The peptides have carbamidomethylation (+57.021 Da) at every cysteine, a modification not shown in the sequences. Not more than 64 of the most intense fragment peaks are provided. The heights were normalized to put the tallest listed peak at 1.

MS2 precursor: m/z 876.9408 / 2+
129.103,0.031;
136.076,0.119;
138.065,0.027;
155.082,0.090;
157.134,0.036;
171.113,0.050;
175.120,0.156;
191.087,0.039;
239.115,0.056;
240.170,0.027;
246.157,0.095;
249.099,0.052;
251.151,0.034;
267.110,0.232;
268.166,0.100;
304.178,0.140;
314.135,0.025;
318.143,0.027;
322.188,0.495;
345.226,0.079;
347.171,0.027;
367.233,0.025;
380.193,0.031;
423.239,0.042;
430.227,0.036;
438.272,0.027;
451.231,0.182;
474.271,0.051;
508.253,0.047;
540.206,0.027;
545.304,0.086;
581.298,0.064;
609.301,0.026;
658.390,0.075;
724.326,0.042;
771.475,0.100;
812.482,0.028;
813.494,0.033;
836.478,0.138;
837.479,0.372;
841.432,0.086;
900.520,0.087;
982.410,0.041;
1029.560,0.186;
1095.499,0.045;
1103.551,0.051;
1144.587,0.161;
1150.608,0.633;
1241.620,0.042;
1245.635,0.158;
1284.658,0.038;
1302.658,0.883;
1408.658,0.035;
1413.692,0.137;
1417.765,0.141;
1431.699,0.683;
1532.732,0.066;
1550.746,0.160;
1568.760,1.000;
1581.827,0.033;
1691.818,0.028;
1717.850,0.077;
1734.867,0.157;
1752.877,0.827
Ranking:
1. ALHEGTDEELLAEVAR (very high, 99%)
Monoisotopic mass: 1751.8690 Da
Error: -1.1 ppm
Matched intensity: 73%
Bond coverage: 15 of 15
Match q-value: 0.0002
Protein match: Phenyloxazoline synthase MbtB (mbtB2, A0ABY3YWJ5)
Protein positions: 132-147
Protein's organism: Streptomyces rimosus
Neutral mass: 1751.867 Da
Stretches of unproven order: none
Peak annotations:
ion	m/z
y1	175.120
y2	246.157
y3	345.226
y4	474.271
y5	545.304
y6	658.390
y7	771.475
y8	900.520
y9	1029.560
y10	1144.587
y11	1245.635
y12	1302.658
y13	1431.699
y14	1568.760
y15²⁺	841.432
b3	322.188
b4	451.231
b5	508.253
b6	609.301
b7	724.326
b9	982.410
b10	1095.499
b13	1408.658
y12-H2O	1284.658
y13-H2O	1413.692
y14-H2O	1550.746
b3-H2O	304.178
a2	157.134
a4	423.239
p	1752.877
int VA	171.113
int HE-CO	239.115
int HE-H2O	249.099
int LH	251.151
int HE	267.110
int LHE	380.193

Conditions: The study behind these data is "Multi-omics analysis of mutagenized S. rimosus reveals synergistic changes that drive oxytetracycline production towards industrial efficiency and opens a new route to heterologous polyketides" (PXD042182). The analysed material came from Streptomyces rimosus subsp. rimosus. Sample conditions: material: cells. Protein digestion was performed with trypsin. Measured on Q Exactive HF. Fragment m/z values are singly charged equivalents where a charge could be assigned, and as recorded otherwise.